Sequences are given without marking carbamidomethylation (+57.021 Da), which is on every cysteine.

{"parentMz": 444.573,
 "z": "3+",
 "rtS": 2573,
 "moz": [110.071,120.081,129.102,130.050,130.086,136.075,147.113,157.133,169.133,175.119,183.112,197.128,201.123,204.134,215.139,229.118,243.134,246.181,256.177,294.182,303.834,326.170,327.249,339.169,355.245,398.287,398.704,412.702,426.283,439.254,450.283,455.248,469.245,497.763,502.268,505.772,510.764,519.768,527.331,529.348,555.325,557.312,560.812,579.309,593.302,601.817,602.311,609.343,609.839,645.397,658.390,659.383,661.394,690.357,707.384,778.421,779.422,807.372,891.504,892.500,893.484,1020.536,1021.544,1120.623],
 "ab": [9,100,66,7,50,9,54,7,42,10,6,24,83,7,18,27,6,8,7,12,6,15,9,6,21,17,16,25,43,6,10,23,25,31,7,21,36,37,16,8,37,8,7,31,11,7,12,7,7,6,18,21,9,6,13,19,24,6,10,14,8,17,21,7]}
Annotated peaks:
147.113 → y1 +K
294.182 → y2 +F
339.169 → b5²⁺
412.702 → b6²⁺ +F
469.245 → b7²⁺ +I
519.768 → b8²⁺ +T
593.302 → b9²⁺ +F
129.102 → y1-H2O
130.086 → y1-NH3
807.372 → b6-NH3
510.764 → b8-H2O²⁺
120.081 → Imm-F
Candidate: RRGFCFITFK
Probability correct: 0.99
Elemental formula: C62H94N18O13S | Theoretical neutral mass: 1330.6968 Da | Share of listed intensity explained: 34% | Order taken from the database: R1-C5
Probable second peptide in the scan: RVVAEPVELAQEFRK (4+), giving b2 256.177, b3 355.245, b4 426.283, y3 450.283, b5 555.325, y5 707.384, y6 778.421, y7 891.504

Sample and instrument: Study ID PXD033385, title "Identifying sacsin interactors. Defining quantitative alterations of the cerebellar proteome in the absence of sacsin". The study covers Homo sapiens and Mus musculus. Sample details: strain: C57BL/6; material: cerebellum; genotype: wild type; extract: whole tissue lysate (8 M urea); method: Orbitrap Exploris 480. The proteins had been digested by trypsin. The experiment used HCD for fragmentation.